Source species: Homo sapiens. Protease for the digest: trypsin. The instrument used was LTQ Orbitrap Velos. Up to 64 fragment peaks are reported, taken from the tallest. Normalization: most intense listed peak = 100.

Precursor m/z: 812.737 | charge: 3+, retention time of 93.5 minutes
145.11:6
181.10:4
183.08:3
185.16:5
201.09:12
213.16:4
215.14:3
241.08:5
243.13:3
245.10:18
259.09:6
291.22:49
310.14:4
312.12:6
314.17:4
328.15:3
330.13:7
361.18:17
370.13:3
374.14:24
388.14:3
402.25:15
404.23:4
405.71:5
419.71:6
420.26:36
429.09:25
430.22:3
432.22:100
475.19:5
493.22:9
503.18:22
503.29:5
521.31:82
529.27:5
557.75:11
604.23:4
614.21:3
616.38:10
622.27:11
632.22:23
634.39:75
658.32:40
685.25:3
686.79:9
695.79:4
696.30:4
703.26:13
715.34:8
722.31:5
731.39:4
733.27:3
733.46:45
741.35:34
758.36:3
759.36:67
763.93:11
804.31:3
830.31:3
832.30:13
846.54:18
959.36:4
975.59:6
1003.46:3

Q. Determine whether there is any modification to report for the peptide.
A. Yes. To report: an iTRAQ 4-plex tag on the N-terminus, oxidation on M8 and an iTRAQ 4-plex tag on K19.

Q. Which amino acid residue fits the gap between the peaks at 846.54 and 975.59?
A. Subtraction gives 129.05, which matches the residue mass of glutamate (E) (129.04).

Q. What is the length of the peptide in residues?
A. It contains 19 residues.

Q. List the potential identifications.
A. (itraq4)-SEAPETPM(ox)EEEAELVLTEK(itraq4) (0.99)

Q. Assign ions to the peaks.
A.
b3: 432.22
y3: 521.31
y4: 634.39
b6: 759.36
y1: 291.22
y5: 733.46
b5: 658.32
y2: 420.26
b6-H2O: 741.35
int(PM(ox)E): 374.14
int(PM(ox)EEE): 632.22
int(PM(ox)EE): 503.18
int(PM(ox)): 245.10
y6: 846.54
b2: 361.18
y2-H2O: 402.25
int(PM(ox)EEEA): 703.26
int(EA): 201.09
y4-H2O: 616.38
int(EEA): 330.13
int(EE): 259.09
y7: 975.59
int(EEA-H2O): 312.12
tag ion: 145.11
int(EE-H2O): 241.08
int(ETPM(ox)): 475.19
b4: 529.27
y3-H2O: 503.29
int(LV-CO): 185.16
a3: 404.23
int(AEL): 314.17
int(PET-H2O): 310.14
int(LV): 213.16
int(LT): 215.14
int(EEE-H2O): 370.13
int(EA-H2O): 183.08
int(EL): 243.13
b8: 1003.46
int(EEE): 388.14
int(PET): 328.15

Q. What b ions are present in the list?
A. b2, b3, b4, b5, b6 and b8.

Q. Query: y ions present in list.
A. y1, y2, y3, y4, y5, y6 and y7.

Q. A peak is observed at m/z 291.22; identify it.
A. The annotation at m/z 291.22 is y1, which stands for the last residue (K), charge 1+.

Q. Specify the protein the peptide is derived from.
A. RRP12-like protein (RRP12, Q5JTH9), residues 72 to 90.